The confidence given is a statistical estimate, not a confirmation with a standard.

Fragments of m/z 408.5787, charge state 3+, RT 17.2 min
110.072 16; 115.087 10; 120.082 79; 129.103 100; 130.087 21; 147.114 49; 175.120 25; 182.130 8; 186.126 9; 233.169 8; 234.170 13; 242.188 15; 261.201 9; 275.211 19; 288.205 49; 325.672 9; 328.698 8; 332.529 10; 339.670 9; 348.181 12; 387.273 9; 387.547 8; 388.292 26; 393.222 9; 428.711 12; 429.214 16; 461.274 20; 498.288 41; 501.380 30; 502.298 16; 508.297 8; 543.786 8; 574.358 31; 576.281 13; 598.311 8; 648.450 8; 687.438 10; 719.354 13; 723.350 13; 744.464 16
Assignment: ANKDFFILKK (very strong, 99%)
Mods: none; Monoisotopic mass: 1222.7074 Da; Error: +5.6 ppm; Explained intensity: 47%; Bonds covered: 6 of 9; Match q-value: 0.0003; Taxon: Acididesulfobacillus acetoxydans; Stretches of unproven order: A1-D4
Fragment ions:
imm(F)	120.082
y1-H2O	129.103
y1-NH3	130.087
y1	147.114
y2	275.211
y3	388.292
b4	429.214
y4	501.380
b5	576.281
y5	648.450
b6	723.350

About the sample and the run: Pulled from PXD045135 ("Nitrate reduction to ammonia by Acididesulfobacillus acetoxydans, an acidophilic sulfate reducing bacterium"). The sample is from Acididesulfobacillus acetoxydans. Recorded for this sample: strain: DSM 29876; material: cells; medium: anoxic basal medium with glycerol and yeast extract; time: mid-exponential phase; treatment: nitrate as electron acceptor (20 mM nitrate). Proteins were subjected to digestion with trypsin. The measurements used Orbitrap Exploris 480 as the mass spectrometer and HCD for fragmentation.